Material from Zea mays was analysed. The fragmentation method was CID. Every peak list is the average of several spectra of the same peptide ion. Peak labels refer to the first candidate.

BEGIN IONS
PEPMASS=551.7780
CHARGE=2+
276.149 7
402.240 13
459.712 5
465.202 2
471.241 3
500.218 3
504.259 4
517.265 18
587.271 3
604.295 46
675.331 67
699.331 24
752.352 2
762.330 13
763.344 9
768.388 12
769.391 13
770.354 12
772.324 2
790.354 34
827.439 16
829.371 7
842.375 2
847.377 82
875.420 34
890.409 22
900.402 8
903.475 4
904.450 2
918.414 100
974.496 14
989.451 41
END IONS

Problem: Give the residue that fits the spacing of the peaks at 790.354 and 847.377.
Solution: It works out to 57.023, which fits glycine (G) (residue mass 57.021).

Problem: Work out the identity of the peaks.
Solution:
y3: 402.24
y4: 517.27
y5: 604.30
y6: 675.33
y7: 790.35
y8: 847.38
y9: 918.41
y9^2+: 459.71
y10: 989.45
y5-NH3: 587.27
y8-H2O: 829.37
y9-H2O: 900.40

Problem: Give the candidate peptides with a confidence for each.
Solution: LAAGDASDNIR [99%]

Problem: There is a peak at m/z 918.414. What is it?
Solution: Identity of m/z 918.414: y9 - the last 9 residues (AGDASDNIR), charge 1+.